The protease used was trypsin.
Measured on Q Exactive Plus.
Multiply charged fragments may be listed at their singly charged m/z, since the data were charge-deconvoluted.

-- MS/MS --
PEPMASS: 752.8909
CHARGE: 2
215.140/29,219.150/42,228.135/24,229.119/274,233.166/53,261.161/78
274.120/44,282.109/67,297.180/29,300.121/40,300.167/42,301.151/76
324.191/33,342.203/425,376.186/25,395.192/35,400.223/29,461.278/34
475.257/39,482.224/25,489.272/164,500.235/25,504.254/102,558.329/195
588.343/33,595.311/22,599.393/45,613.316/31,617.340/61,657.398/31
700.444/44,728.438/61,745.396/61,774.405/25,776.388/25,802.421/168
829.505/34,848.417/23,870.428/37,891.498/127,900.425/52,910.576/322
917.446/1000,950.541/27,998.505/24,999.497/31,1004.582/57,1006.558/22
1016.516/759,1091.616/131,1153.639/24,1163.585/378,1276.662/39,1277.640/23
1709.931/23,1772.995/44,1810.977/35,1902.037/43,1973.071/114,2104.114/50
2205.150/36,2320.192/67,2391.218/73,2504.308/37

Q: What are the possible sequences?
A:
1. DILFVN[Deamidated]GQISNAGR (0.99)

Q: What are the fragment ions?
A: 229.119 b_2, 233.166 int(LF-CO), 261.161 int(LF), 324.191 b_3-H2O, 342.203 b_3, 461.278 a_4, 475.257 int(LFVN[Deamidated]), 489.272 b_4, 504.254 y_5, 588.343 b_5, 617.340 y_6, 745.396 y_7, 802.421 y_8, 900.425 y_9-NH3, 917.446 y_9, 998.505 y_10-H2O, 999.497 y_10-NH3, 1016.516 y_10, 1163.585 y_11, 1276.662 y_12

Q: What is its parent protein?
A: Pyrimidine/purine nucleotide 5'-monophosphate nucleosidase (TUM16652_20100, A0ABD0BPH4), residues 103 to 116; it is shared, with other genes numbering 2.